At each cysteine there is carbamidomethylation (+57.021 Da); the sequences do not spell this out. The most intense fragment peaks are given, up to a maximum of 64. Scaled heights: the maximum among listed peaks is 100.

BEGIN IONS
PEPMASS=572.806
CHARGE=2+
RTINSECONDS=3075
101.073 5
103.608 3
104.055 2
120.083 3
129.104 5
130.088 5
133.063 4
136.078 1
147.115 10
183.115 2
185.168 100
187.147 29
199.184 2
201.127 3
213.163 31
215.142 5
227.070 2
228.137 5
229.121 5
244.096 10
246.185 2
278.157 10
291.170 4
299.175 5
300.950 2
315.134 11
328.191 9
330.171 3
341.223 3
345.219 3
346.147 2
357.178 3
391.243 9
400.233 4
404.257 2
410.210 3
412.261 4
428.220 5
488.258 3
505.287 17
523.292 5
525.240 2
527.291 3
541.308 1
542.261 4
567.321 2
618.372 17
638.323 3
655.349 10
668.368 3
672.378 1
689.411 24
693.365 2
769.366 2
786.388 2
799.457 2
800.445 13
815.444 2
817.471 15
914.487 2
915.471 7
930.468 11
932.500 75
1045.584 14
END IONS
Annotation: 147.115 = y1 +K, 291.170 = y3 +SG, 404.257 = y4 +L, 567.321 = y5 +Y, 668.368 = y6 +T, 815.444 = y7 +F, 930.468 = y8 +D, 215.142 = b2 +TL, 330.171 = b3 +D, 129.104 = y1-H2O, 130.088 = y1-NH3, 187.147 = a2, 120.083 = imm. F, 136.078 = imm. Y
Candidate peptides:
1. TLDFTYLSGK [very likely, 85%]
2. none of these [long shot, 15%]
Modifications: none
Elemental formula: C53H81N11O17
Theoretical neutral mass: 1143.5812 Da
Probable second peptide in the scan: VLDQALNLMK [z=2] - 213.163 = b2, 278.157 = y2, 328.191 = b3, 391.243 = y3, 505.287 = y4, 527.291 = b5, 618.372 = y5, 689.411 = y6, 817.471 = y7, 932.500 = y8, 1045.584 = y9

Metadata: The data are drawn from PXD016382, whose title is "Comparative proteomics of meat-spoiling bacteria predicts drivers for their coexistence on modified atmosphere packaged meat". Conditions of this sample: material: bacterial cells; medium: meat simulation medium; time: exponential growth phase. Digestion enzyme: trypsin. Run on Q Exactive HF-X, fragmented with HCD.